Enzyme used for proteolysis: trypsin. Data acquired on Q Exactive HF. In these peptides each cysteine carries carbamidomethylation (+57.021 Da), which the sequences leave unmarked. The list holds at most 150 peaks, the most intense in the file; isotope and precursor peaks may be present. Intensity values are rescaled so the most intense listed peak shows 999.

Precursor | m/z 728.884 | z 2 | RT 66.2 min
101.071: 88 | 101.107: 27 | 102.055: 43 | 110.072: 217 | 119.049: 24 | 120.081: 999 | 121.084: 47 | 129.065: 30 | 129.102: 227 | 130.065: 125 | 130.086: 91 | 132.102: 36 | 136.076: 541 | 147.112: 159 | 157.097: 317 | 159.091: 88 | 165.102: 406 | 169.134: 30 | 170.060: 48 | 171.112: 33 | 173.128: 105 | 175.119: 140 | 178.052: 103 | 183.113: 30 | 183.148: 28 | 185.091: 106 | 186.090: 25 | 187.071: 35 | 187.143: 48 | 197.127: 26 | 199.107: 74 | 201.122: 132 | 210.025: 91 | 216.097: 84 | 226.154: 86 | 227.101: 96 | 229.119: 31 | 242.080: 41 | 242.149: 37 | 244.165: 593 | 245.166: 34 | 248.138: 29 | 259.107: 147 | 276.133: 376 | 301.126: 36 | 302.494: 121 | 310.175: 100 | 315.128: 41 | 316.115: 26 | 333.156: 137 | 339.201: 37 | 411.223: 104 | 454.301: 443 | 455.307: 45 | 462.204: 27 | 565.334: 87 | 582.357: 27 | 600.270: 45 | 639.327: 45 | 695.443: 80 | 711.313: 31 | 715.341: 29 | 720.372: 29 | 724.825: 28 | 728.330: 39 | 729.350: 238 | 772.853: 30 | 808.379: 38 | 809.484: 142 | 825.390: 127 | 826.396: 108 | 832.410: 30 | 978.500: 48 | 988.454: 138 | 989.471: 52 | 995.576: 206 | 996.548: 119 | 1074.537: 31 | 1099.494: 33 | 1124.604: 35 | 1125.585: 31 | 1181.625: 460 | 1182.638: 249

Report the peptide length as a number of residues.
12 residues in total.

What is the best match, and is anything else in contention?
- FQGEWNLQPLPK: almost certain

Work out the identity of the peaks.
Q immonium	101.071
K immonium	101.107
E immonium	102.055
F immonium	120.081
F immonium M+1	121.084
y1-H2O+	129.102
y1-NH3+	130.086
y1+	147.112
W immonium	159.091
int(GE)	187.071
y2-H2O+	226.154
int(LQ)	242.149
y2+	244.165
y2+ M+1	245.166
a2+	248.138
b2-NH3+	259.107
b2+	276.133
int(WN)	301.126
int(QGE)	315.128
b3+	333.156
int(LQP)	339.201
y4+	454.301
y4+ M+1	455.307
b4+	462.204
y5-NH3+	565.334
y5+	582.357
y6+	695.443
p-NH3++	720.372
y7+	809.484
y8+	995.576
y9+	1124.604
y10+	1181.625
y10+ M+1	1182.638

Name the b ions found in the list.
b2, b3 and b4.

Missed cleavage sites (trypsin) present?
None.

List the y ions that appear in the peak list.
y1, y2, y4, y5, y6, y7, y8, y9 and y10.

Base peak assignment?
The m/z 120.081 peak is F immonium, meaning the immonium ion of phenylalanine.